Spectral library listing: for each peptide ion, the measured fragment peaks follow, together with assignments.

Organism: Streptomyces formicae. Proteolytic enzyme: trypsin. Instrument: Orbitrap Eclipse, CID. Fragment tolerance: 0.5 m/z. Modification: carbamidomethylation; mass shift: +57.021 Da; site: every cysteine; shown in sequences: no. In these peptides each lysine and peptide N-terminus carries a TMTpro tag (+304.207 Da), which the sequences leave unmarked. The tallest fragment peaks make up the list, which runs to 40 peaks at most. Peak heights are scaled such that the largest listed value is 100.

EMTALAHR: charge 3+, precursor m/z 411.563
248.62 / 25.15 y4^2+ | 284.14 / 25.61 y5^2+ | 310.64 / 11.33 | 312.15 / 37.92 y2 | 324.67 / 19.91
333.68 / 16.46 | 334.60 / 16.67 y6^2+ | 335.24 / 15.83 | 358.27 / 16.74 | 359.81 / 6.65
360.19 / 52.20 b4-H2O^2+ | 360.65 / 14.44 | 369.19 / 9.80 b4^2+ | 376.20 / 38.43 | 383.15 / 100.00 y3
384.15 / 16.88 y3 isotope | 395.69 / 6.17 | 396.33 / 11.07 | 396.91 / 9.74 | 400.29 / 11.30 y7^2+
402.65 / 17.26 | 405.64 / 51.12 parent-H2O^3+ | 425.70 / 6.39 b5^2+ | 434.23 / 20.43 b1 | 477.76 / 6.48
496.29 / 73.24 y4 | 497.27 / 12.76 y4 isotope | 529.74 / 8.50 b7^2+ | 538.78 / 12.32 | 539.28 / 6.98
565.31 / 38.67 b2 | 566.20 / 7.03 b2 isotope | 567.35 / 36.35 y5 | 568.35 / 7.22 y5 isotope | 648.33 / 22.75 b3-H2O
666.34 / 25.56 b3 | 667.28 / 6.32 b3 isotope | 668.40 / 7.01 y6 | 737.40 / 62.60 b4 | 738.46 / 9.52 b4 isotope
P(correct): 99%

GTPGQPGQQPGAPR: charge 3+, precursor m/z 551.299
249.09 / 3.19 y5^2+ | 272.18 / 12.71 y2 | 283.08 / 14.70 | 308.67 / 3.11 | 309.18 / 2.43 b4^2+
317.66 / 3.43 | 350.24 / 2.52 | 364.15 / 4.28 | 373.19 / 12.08 b5^2+ | 373.80 / 1.84
411.20 / 7.03 | 441.26 / 1.77 | 445.85 / 4.03 | 454.21 / 100.00 y9^2+ | 454.74 / 28.25
463.26 / 19.24 b2 | 464.16 / 2.74 b2 isotope | 497.25 / 20.80 y5 | 498.24 / 4.12 y5 isotope | 514.27 / 2.08 b8^2+
515.97 / 4.98 | 545.34 / 2.28 parent-H2O^3+ | 569.79 / 1.85 | 578.26 / 21.66 b9^2+ | 578.79 / 5.52
595.91 / 1.88 | 617.30 / 3.02 b4 | 625.31 / 5.63 y6 | 682.40 / 1.83 | 690.80 / 13.53 b12^2+
691.36 / 9.13 | 744.42 / 2.61 | 745.40 / 65.28 b5 | 746.37 / 15.15 b5 isotope | 753.27 / 2.06 y7
810.39 / 1.92 y8 | 907.49 / 26.86 y9 | 908.44 / 7.82 y9 isotope | 1027.47 / 1.76 b8 | 1155.58 / 2.37 b9
P(correct): 99%

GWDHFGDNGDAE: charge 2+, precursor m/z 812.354
474.18 / 3.23 | 505.06 / 3.79 y5 | 548.28 / 5.15 b2 | 560.23 / 8.95 b7^2+ | 582.36 / 13.38
617.24 / 15.11 b8^2+ | 617.75 / 2.87 | 645.79 / 7.06 b9^2+ | 646.94 / 2.75 | 647.48 / 4.54
660.18 / 3.70 y7-NH3 | 663.31 / 15.31 b3 | 677.23 / 4.37 y7 | 694.63 / 16.94 | 703.36 / 100.00 b10^2+
724.83 / 3.56 | 730.31 / 9.11 | 738.85 / 44.51 b11^2+ | 739.40 / 9.48 | 768.26 / 3.66
768.60 / 4.39 | 772.40 / 2.82 a4 | 777.31 / 5.06 | 781.48 / 2.53 | 789.23 / 2.49
794.35 / 12.34 | 794.84 / 9.15 | 795.35 / 4.88 | 800.35 / 17.57 b4 | 801.11 / 2.71
803.32 / 19.08 parent-H2O^2+ | 803.84 / 18.29 | 824.22 / 4.78 y8 | 947.42 / 22.36 b5 | 948.60 / 3.43 b5 isotope
961.26 / 8.44 y9 | 1004.44 / 3.05 b6 | 1076.39 / 3.18 y10 | 1119.49 / 16.39 b7 | 1466.54 / 4.22
P(correct): 99%

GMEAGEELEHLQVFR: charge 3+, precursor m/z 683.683
400.17 / 15.73 y6^2+ | 451.26 / 95.07 | 511.80 / 21.18 | 518.35 / 37.60 | 549.33 / 32.52 y4
551.31 / 40.16 | 551.64 / 26.54 | 564.31 / 31.45 | 593.40 / 22.86 | 594.46 / 62.30
613.26 / 17.93 | 617.31 / 18.38 | 622.29 / 19.92 b3 | 623.35 / 79.20 | 634.88 / 16.72
662.38 / 30.91 y5 | 666.06 / 15.75 | 671.92 / 26.54 | 693.36 / 15.36 b4 | 694.40 / 19.85 b10^2+
743.85 / 100.00 | 750.27 / 18.43 b5 | 750.86 / 16.00 b11^2+ | 776.92 / 45.87 | 777.34 / 29.27
799.42 / 43.07 y6 | 800.46 / 94.34 | 814.85 / 15.50 b12^2+ | 826.46 / 56.49 | 827.00 / 38.84
864.30 / 16.65 b13^2+ | 865.45 / 16.25 | 879.40 / 26.46 b6 | 890.98 / 33.96 | 891.42 / 21.77
928.50 / 23.57 y7 | 929.43 / 15.72 y7 isotope | 947.95 / 18.59 | 1008.51 / 26.56 b7 | 1250.52 / 17.88 b9
P(correct): 99%